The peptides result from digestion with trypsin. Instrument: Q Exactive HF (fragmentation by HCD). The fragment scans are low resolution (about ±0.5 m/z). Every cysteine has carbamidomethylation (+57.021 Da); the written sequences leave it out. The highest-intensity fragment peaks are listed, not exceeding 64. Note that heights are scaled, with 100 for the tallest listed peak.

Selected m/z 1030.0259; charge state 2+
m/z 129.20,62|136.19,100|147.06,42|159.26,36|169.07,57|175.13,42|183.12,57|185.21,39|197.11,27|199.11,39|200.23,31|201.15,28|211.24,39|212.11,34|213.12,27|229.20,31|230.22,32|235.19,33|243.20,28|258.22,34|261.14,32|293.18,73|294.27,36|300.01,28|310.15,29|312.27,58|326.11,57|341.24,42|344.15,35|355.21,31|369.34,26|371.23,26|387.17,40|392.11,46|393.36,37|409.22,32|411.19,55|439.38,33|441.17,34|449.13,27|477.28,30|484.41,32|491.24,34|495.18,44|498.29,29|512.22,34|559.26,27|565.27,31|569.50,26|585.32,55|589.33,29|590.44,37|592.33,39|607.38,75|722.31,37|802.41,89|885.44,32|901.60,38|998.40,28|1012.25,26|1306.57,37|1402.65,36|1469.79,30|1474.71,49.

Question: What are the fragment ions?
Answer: y1 (147.06) | y2 (261.14) | y3 (392.11) | y4 (491.24) | y5 (592.33) | y7 (802.41) | y8 (901.60) | b4 (344.15) | b5 (441.17) | b6 (512.22) | y2-H2O (243.20) | b4-H2O (326.11) | b6-NH3 (495.18)

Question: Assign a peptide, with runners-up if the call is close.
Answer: DGGNPAFSAEVIVPITVMNK
How sure: 0.99

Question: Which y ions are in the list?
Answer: y1, y2, y3, y4, y5, y7 and y8.

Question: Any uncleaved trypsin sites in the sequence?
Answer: No missed sites.